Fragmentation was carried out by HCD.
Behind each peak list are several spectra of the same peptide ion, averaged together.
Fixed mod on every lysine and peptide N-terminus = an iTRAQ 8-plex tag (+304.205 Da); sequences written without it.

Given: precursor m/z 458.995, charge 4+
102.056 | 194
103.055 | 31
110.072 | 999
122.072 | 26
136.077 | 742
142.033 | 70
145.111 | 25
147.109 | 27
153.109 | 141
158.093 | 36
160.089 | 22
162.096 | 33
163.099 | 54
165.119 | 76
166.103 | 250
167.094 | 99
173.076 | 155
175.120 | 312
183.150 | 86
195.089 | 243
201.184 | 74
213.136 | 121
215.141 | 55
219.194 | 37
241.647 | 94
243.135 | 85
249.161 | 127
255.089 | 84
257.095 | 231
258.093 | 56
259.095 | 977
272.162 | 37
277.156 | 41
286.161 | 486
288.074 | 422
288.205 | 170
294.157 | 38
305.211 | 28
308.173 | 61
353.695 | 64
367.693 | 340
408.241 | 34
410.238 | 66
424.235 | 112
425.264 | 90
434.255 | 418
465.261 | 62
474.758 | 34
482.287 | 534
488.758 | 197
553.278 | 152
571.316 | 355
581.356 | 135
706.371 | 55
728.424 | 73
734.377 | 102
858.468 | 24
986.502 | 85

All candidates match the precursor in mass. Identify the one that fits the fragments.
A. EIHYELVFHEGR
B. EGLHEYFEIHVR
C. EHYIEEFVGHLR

Answer: C

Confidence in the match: 99%
Ion assignments: 102.056 [imm(E)], 110.072 [imm(H)], 136.077 [imm(Y)], 158.093 [y1-NH3], 167.094 [int GH-CO], 175.120 [y1], 195.089 [int GH], 213.136 [y3²⁺], 215.141 [int IE-CO], 241.647 [y4²⁺], 243.135 [int IE], 259.095 [int EE], 277.156 [b2-H2O²⁺], 286.161 [b2²⁺], 288.205 [y2], 294.157 [int VGH], 305.211 [tag ion], 308.173 [int GHL], 367.693 [b3²⁺], 408.241 [y3-NH3], 424.235 [b4²⁺], 425.264 [y3], 434.255 [b1], 465.261 [y4-NH3], 482.287 [y4], 488.758 [b5²⁺], 553.278 [b6²⁺], 571.316 [b2], 581.356 [y5], 728.424 [y6], 734.377 [b3], 986.502 [y8]